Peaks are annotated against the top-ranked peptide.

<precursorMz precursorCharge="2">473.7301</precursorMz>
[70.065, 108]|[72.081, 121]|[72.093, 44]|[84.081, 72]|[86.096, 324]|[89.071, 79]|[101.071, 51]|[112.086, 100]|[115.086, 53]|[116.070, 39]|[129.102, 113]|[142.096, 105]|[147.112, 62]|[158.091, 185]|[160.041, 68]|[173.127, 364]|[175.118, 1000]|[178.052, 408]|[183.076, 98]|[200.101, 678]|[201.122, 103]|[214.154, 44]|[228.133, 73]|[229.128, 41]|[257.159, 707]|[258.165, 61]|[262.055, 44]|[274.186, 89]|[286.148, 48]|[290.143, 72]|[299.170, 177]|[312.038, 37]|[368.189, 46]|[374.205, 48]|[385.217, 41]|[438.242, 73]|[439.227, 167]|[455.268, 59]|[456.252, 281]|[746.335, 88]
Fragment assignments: 175.118: y1, 746.335: y8, 201.122: b2, 158.091: y1-17, 286.148: y3-17, 173.127: a2, 86.096: imm. L/I, 112.086: imm. R-17
Ranking: {"SLGAEEGAGR": "40%"}
Measured neutral mass: 945.446 Da

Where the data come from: The sample was prepared from Nitrospira moscoviensis. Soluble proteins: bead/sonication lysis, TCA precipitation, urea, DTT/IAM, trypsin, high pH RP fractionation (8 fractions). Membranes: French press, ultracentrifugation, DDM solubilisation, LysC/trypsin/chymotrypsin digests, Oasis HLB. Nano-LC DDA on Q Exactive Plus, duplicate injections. The sample: run type: fraction series; strain: M-1; genome: NZ_CP011801.1; material: cells; medium: NOB mineral salts medium with nitrite; setting: membrane bioreactor, steady state; extract: soluble protein fraction, high pH reversed-phase fractionated; fraction: high pH fraction 1. Enzymatic digestion was performed using trypsin.